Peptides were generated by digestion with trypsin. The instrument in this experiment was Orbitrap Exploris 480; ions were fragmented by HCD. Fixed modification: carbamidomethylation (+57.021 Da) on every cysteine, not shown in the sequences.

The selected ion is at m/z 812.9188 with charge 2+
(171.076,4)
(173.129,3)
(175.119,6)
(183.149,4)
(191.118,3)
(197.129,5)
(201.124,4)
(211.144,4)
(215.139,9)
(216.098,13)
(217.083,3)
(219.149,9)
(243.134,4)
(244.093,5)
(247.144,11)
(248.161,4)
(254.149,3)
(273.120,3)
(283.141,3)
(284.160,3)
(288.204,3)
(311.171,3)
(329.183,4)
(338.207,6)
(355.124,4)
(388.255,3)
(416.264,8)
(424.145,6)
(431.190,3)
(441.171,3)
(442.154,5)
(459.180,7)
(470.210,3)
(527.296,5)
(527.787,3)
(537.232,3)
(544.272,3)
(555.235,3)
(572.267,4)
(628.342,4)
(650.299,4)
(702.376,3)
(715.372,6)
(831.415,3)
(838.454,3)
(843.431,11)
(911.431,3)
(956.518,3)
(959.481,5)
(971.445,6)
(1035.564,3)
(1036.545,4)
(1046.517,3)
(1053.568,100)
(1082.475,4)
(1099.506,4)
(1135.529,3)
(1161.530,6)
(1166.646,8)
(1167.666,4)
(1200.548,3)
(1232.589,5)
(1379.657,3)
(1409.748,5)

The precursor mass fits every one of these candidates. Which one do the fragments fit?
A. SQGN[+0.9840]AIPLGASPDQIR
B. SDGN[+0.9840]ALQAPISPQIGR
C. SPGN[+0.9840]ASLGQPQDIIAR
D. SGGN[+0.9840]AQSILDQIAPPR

A, i.e. SQGN[+0.9840]AIPLGASPDQIR. Count of matched b and y ions: 14 for A, 1 for B, 2 for C and 1 for D.

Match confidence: 95%
What each peak is: y1 175.12, internal-IP-CO 183.15, internal-IP 211.14, b2 216.10, internal-DQ 244.09, b3 273.12, y2 288.20, internal-LGAS 329.18, y3 416.26, a5 431.19, b5-H2O 441.17, b5-NH3 442.15, b5 459.18, a6 544.27, b6-NH3 555.24, b6 572.27, y5 628.34, y6 715.37, y8 843.43, y9 956.52, y10-H2O 1035.56, y10-NH3 1036.55, y10 1053.57, y11 1166.65, y14 1409.75